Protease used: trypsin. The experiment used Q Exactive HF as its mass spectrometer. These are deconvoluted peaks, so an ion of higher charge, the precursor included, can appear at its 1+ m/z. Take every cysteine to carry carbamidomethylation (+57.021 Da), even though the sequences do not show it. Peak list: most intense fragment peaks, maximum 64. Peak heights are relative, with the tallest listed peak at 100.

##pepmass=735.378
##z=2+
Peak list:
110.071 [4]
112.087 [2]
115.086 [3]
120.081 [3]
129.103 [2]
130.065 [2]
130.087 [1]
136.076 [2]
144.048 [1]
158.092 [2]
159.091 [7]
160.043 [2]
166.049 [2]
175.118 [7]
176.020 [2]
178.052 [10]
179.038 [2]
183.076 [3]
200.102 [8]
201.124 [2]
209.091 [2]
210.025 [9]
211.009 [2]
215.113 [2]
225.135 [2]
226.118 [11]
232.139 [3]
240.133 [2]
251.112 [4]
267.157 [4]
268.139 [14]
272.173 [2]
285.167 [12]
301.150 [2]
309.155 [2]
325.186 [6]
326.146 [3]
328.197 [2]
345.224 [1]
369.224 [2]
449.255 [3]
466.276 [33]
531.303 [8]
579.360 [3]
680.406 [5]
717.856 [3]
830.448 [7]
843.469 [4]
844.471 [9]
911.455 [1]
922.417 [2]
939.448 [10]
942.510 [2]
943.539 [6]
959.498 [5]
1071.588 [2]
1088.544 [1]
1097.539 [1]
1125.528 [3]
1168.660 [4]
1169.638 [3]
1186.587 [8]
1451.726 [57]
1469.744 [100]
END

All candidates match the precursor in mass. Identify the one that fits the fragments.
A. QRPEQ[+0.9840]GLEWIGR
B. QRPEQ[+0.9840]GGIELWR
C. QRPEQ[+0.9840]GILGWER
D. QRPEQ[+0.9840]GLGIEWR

Answer: A

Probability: 0.99
Explained peaks:
immonium R-NH3 112.087
y1-NH3 158.092
immonium W 159.091
y1 175.118
y2-NH3 215.113
y2 232.139
b2-H2O 267.157
b2-NH3 268.139
b2 285.167
y3-NH3 328.197
y3 345.224
y4 531.303
y7 830.448
a8 911.455
b8-NH3 922.417
b8 939.448
y8 959.498
y9 1088.544
a9 1097.539
b9 1125.528
p 1469.744